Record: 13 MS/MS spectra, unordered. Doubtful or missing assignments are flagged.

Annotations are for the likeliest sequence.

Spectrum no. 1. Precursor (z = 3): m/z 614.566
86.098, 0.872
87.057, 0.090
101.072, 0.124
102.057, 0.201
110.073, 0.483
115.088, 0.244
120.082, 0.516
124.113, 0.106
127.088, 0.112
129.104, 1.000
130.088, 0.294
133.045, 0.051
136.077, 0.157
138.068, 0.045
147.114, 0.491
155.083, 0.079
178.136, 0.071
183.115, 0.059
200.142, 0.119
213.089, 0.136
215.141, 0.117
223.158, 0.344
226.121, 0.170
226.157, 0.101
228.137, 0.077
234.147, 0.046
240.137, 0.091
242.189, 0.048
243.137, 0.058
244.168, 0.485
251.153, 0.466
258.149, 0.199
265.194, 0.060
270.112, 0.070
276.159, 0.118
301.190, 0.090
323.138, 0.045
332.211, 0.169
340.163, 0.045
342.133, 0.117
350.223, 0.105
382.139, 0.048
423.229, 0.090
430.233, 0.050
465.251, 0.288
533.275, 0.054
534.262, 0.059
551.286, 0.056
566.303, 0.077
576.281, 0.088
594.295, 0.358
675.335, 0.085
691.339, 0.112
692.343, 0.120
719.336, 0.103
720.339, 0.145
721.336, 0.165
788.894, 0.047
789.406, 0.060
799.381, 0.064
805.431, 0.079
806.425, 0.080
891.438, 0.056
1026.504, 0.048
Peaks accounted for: none made
Sequences that fit: no peptide assigned
Measured neutral mass: 1840.676 Da

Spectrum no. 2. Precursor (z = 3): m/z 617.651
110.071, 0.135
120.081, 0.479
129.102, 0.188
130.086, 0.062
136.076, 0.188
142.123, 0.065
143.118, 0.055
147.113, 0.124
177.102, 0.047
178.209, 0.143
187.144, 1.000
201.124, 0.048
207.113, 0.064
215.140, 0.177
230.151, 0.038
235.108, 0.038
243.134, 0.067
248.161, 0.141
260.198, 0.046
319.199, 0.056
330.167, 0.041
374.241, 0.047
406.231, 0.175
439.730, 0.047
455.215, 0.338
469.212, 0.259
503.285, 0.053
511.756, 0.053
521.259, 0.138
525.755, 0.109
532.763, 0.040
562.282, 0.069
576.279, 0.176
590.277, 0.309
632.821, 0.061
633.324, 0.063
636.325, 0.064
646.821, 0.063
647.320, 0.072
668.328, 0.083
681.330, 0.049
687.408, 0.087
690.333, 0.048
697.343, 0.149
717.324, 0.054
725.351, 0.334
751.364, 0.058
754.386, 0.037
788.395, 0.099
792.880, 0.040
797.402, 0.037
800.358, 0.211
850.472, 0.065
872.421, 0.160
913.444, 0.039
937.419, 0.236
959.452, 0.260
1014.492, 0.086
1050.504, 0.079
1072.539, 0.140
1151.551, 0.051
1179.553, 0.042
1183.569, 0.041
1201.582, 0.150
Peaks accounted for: none made
Sequences that fit: unknown
Measured neutral mass: 1849.931 Da

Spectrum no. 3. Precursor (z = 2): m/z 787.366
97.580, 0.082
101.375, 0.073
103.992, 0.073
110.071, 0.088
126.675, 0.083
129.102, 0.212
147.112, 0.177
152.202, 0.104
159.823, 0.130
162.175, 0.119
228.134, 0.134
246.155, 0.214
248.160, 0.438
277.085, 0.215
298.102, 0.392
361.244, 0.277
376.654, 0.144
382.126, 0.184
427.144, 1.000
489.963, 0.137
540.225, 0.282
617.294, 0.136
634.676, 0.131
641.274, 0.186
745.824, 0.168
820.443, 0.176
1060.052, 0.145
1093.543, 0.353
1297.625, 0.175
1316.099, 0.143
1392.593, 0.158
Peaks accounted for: none made
Sequences that fit: unknown
Measured neutral mass: 1572.717 Da

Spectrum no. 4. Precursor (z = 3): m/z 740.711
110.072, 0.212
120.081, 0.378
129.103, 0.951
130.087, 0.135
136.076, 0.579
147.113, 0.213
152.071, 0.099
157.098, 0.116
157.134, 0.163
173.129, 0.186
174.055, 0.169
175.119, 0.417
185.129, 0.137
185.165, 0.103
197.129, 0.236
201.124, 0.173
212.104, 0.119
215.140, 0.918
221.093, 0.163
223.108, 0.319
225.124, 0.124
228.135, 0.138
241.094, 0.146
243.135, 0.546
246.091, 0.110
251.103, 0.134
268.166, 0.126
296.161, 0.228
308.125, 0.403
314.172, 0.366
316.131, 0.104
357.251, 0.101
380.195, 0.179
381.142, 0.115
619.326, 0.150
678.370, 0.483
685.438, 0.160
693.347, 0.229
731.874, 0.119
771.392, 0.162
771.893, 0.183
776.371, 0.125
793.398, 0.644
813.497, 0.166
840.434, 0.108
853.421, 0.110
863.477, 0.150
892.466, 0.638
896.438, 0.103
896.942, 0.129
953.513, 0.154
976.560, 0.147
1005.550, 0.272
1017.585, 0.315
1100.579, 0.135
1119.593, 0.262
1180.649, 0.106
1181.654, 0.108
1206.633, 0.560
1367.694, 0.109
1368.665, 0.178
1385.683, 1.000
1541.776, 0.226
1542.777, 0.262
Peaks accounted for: none made
Sequences that fit: not identified
Measured neutral mass: 2219.111 Da

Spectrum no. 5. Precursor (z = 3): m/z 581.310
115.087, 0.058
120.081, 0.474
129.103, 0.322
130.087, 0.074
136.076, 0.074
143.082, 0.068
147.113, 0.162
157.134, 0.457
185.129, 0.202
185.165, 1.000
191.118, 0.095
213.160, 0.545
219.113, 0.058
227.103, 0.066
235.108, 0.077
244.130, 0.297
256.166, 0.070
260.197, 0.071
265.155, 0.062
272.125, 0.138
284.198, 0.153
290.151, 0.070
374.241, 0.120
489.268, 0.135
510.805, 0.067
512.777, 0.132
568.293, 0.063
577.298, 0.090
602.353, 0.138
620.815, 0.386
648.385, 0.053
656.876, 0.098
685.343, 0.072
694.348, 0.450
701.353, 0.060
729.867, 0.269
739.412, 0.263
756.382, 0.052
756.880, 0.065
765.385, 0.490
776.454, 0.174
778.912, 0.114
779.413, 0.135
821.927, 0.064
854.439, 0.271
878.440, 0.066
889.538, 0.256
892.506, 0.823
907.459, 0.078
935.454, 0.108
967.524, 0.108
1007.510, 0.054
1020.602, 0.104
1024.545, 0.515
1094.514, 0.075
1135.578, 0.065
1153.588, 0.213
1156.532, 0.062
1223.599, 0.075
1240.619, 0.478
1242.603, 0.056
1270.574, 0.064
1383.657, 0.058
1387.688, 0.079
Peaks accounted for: none made
Sequences that fit: unidentified
Measured neutral mass: 1740.908 Da

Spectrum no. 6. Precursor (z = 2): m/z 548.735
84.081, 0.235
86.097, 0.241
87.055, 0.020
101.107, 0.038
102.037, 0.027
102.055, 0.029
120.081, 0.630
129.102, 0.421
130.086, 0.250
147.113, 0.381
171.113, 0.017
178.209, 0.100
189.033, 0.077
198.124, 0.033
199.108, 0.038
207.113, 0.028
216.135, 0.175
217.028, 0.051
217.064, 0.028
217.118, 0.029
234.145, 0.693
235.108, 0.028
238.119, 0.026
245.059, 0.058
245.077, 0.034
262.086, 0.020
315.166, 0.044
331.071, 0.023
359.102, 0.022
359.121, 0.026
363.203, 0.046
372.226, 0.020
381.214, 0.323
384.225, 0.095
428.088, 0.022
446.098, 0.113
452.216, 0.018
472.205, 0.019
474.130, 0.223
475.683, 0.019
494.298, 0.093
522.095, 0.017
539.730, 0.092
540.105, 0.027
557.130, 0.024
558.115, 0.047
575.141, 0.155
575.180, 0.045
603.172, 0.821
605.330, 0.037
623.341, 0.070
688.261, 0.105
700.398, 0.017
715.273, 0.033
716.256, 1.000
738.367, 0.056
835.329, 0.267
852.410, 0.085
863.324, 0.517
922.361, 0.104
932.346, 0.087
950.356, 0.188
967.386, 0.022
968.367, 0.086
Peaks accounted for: none made
Sequences that fit: unassigned
Measured neutral mass: 1095.455 Da

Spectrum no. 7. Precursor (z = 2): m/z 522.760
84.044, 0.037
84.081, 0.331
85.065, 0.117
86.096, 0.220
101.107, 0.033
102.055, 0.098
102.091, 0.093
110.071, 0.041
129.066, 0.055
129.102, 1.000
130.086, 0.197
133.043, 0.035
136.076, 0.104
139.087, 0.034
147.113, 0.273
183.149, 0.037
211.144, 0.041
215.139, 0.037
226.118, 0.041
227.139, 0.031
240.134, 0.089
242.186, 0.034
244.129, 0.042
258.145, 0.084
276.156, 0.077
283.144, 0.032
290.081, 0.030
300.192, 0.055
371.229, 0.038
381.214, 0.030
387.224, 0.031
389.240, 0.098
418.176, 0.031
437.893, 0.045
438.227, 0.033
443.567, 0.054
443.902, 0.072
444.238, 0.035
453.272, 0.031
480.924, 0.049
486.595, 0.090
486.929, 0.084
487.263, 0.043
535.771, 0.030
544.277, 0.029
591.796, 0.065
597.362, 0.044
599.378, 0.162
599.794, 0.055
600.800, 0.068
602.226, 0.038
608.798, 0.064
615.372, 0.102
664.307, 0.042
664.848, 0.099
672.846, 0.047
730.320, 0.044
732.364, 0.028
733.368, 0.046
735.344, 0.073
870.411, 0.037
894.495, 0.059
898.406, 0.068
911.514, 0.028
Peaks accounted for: none made
Sequences that fit: none found
Measured neutral mass: 1043.505 Da

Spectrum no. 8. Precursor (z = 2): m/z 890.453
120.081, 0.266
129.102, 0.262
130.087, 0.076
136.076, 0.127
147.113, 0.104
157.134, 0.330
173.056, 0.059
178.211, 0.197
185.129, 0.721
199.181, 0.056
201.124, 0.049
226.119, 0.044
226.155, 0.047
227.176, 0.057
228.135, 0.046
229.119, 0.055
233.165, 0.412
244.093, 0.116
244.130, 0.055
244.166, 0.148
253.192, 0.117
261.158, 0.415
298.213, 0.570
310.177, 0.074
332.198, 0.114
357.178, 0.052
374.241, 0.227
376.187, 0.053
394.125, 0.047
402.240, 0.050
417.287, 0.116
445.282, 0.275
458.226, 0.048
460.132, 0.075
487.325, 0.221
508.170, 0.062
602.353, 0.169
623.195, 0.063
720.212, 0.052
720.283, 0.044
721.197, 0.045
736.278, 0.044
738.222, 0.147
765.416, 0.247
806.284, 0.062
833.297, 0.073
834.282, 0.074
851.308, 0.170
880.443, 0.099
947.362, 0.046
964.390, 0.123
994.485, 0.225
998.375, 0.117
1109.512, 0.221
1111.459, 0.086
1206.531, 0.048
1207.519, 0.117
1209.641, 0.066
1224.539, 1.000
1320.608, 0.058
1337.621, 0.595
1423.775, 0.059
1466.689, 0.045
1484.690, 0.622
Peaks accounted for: none made
Sequences that fit: none found
Measured neutral mass: 1778.891 Da

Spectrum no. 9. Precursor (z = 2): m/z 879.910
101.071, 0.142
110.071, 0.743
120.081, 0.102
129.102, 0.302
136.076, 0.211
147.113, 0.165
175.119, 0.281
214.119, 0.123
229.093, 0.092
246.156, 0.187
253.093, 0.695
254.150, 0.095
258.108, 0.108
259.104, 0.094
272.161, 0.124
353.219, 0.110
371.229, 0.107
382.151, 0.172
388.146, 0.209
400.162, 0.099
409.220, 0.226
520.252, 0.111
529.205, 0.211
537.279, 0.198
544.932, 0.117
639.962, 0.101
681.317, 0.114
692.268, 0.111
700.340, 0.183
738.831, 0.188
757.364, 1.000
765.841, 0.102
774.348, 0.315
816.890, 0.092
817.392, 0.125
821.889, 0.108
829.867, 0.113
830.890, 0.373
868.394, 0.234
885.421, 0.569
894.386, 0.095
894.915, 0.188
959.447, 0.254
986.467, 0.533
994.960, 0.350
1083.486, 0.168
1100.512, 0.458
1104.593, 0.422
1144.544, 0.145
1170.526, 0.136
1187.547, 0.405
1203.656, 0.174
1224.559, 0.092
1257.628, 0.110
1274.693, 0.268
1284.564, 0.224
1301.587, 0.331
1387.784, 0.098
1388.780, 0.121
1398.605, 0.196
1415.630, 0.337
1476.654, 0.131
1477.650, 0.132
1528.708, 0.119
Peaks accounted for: none made
Sequences that fit: no reliable match
Measured neutral mass: 1757.805 Da

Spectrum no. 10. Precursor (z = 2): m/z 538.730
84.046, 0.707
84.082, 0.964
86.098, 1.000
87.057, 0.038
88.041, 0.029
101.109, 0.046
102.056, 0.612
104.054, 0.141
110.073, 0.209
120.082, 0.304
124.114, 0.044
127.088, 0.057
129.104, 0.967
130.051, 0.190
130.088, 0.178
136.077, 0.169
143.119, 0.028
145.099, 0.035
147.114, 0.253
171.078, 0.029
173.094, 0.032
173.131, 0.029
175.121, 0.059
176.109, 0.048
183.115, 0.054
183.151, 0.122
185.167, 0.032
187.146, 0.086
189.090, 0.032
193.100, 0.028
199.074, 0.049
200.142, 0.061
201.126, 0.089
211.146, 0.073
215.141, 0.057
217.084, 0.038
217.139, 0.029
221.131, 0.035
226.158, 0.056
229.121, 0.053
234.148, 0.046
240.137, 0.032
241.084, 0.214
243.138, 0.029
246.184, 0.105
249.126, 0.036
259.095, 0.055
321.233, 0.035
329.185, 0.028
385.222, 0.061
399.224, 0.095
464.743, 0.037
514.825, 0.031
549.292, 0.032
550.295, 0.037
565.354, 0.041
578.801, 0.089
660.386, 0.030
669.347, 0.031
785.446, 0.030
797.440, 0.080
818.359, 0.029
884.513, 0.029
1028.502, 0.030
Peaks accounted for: none made
Sequences that fit: unidentified
Measured neutral mass: 1075.445 Da

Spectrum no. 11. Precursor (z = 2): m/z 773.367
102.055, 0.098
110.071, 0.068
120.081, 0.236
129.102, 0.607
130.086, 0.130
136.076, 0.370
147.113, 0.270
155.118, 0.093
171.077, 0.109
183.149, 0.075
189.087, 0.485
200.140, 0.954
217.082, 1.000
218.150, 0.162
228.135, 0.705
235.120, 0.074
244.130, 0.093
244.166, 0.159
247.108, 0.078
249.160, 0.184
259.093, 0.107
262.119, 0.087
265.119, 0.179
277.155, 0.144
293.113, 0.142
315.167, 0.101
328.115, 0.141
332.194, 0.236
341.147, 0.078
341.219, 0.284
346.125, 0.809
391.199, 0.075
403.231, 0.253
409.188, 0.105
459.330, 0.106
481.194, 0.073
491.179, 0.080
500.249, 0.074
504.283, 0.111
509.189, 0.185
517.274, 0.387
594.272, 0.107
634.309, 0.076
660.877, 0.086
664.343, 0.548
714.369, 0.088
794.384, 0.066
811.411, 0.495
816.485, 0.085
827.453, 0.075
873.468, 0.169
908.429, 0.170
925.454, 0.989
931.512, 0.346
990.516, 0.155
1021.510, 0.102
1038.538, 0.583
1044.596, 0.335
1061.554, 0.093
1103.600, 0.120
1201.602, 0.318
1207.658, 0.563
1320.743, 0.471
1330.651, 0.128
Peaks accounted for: none made
Sequences that fit: not identified
Measured neutral mass: 1544.719 Da

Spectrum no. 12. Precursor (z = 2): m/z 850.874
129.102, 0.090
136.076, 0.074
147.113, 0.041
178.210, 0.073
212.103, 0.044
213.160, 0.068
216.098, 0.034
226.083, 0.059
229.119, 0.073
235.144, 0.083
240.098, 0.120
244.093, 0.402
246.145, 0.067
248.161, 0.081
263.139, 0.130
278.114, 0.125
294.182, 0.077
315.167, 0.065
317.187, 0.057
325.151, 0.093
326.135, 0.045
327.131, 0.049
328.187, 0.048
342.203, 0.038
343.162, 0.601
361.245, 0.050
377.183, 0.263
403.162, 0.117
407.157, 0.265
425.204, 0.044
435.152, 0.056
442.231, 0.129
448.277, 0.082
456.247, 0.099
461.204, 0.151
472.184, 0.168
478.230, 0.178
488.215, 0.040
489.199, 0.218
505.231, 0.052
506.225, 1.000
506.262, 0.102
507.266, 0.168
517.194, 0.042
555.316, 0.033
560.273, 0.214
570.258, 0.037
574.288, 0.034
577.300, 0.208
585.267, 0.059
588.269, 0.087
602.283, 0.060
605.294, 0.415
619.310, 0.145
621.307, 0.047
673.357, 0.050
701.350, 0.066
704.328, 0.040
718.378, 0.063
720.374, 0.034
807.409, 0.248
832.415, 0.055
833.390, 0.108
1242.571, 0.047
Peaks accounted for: none made
Sequences that fit: no peptide assigned
Measured neutral mass: 1699.733 Da

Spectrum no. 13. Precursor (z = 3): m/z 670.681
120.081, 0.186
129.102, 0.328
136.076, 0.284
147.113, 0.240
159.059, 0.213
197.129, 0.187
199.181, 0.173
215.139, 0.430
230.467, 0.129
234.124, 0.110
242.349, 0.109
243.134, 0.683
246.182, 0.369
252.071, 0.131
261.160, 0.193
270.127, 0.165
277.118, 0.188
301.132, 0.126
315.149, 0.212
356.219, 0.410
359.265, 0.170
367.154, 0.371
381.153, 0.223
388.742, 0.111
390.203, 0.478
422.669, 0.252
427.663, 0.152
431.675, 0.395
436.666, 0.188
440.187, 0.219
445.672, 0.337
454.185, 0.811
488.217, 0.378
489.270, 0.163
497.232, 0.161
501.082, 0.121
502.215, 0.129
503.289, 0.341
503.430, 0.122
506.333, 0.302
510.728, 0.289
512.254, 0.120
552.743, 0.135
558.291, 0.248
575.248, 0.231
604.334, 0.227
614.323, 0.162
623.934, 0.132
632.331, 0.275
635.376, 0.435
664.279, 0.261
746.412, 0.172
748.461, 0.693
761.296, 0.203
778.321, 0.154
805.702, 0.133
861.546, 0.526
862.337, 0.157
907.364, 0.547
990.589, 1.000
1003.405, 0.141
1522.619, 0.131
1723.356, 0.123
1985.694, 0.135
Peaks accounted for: none made
Sequences that fit: no reliable match
Measured neutral mass: 2009.021 Da

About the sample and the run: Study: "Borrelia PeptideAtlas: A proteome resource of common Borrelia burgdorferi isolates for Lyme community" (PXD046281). The sample was prepared from Borreliella burgdorferi. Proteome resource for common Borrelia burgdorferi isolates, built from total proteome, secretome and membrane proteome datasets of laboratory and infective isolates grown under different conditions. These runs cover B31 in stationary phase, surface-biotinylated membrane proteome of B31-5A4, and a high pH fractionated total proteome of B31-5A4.